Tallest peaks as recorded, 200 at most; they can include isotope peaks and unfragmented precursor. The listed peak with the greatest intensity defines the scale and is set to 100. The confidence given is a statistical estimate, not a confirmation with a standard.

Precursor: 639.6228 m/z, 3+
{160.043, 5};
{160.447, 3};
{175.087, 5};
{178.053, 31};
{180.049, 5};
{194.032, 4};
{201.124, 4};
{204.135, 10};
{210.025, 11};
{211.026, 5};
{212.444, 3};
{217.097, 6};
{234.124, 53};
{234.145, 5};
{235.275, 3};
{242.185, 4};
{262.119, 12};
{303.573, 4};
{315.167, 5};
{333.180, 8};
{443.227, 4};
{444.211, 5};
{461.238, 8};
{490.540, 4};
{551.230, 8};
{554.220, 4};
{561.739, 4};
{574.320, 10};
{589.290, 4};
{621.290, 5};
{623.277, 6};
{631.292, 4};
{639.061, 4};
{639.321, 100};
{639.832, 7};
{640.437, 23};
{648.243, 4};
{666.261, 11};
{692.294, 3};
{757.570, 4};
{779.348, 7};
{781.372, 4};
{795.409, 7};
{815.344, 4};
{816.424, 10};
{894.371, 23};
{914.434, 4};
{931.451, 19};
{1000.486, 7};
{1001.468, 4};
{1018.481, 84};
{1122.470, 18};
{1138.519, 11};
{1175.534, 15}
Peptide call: LKEGHETPMDIDSDDSK
Confidence in the match: firm
Runners-up: none
PTMs: none
Calculated mass: 1915.8469 Da
Matched intensity: 18%
Bonds covered: 8 of 16
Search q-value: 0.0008
Order not shown by the fragments: L1-K2, E3-T7, P8-M9, S13-D14, S16-K17
Assignments:
894.371	y8
1122.470	y10
1138.519	b10
666.261	y6
551.230	y5
795.409	b7
779.348	y7
175.087	y3++
315.167	KEG internal
234.145	y2
561.739	y10++
648.243	y6-H2O
242.185	b2

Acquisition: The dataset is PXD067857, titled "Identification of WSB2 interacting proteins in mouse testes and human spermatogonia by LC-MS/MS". Species in the dataset: Homo sapiens and Mus musculus. Sample conditions: material: spermatogonia cell line lysate; treatment: anti-WSB2 pull-down. Digest: trypsin. Which instrument? Orbitrap Fusion Lumos. Peaks come from MaxQuant's processed lists, in which most multiply charged fragments are given as 1+.